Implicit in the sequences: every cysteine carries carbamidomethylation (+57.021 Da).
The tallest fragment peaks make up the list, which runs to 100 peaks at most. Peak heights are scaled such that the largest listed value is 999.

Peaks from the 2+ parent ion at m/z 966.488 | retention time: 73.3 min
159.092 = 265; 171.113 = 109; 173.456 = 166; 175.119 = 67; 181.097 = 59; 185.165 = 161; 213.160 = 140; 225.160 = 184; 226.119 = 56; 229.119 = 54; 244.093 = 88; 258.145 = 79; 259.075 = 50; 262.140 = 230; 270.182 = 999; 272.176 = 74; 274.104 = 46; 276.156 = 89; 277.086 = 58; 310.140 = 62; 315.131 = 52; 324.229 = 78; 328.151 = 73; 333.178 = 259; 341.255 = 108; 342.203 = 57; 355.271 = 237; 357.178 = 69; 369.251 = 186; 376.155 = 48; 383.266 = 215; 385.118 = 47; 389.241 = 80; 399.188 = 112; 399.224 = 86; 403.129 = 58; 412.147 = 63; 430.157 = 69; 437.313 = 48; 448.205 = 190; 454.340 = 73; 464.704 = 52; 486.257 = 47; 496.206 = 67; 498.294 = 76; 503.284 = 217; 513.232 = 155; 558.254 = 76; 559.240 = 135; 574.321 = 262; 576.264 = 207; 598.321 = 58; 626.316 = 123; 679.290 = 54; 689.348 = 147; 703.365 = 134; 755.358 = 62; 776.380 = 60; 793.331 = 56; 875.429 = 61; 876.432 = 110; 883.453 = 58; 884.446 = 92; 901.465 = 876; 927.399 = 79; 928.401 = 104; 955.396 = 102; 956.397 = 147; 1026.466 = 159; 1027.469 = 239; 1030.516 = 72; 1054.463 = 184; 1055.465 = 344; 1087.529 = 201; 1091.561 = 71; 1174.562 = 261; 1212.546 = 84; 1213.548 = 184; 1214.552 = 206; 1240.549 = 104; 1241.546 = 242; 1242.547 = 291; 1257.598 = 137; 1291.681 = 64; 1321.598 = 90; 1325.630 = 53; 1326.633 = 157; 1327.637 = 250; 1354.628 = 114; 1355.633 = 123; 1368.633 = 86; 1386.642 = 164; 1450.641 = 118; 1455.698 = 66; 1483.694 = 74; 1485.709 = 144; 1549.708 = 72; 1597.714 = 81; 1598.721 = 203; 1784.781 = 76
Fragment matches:
| m/z | ion |
|---|---|
| 276.156 | y2 |
| 389.241 | y3 |
| 503.284 | y4 |
| 574.321 | y5 |
| 703.365 | y6 |
| 901.465 | y8 |
| 1030.516 | y9 |
| 1087.529 | y10 |
| 1174.562 | y11 |
| 1321.598 | y12 |
| 1450.641 | y13 |
| 1549.708 | y14 |
| 171.113 | b2 |
| 270.182 | b3 |
| 383.266 | b4 |
| 258.145 | y2-18 |
| 486.257 | y4-17 |
| 883.453 | y8-18 |
| 1257.598 | y12-64 |
| 1386.642 | y13-64 |
| 1485.709 | y14-64 |
| 355.271 | a4 |
| 274.104 | internal-SGE |
| 310.140 | internal-EPT-18 |
| 315.131 | internal-EAN |
| 328.151 | internal-EPT |
| 342.203 | internal-IVE |
| 357.178 | internal-NLE |
| 369.251 | internal-GVIV |
| 376.155 | internal-VEM[Oxidation] |
| 399.188 | internal-PTEA |
| 513.232 | internal-PTEAN |
| 626.316 | internal-PTEANL |
ID: LGVIVEM[Oxidation]SGEPTEANLEK
Confidence: 0.99
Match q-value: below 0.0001
Organism: Fusobacterium nucleatum
Further peaks fit a co-eluting peptide: YQDRDNYVWIQDADK (2+), giving y2 262.140, y3 333.178, y4 448.205, y5 576.264, y6 689.348, y7 875.429, b7 955.396, b8 1054.463, b9 1240.549

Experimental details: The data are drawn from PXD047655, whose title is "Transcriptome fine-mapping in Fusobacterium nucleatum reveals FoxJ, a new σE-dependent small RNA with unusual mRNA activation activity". The sample derives from Fusobacterium nucleatum subsp. nucleatum ATCC 23726. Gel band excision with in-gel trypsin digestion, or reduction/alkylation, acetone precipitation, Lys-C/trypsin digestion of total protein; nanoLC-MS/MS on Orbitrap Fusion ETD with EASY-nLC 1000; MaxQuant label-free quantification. Conditions of this sample: strain: ATCC 23726; material: cells; genome: NZ_CP028109.1. Enzyme: trypsin. The measurements used Orbitrap Fusion as the mass spectrometer and HCD for fragmentation.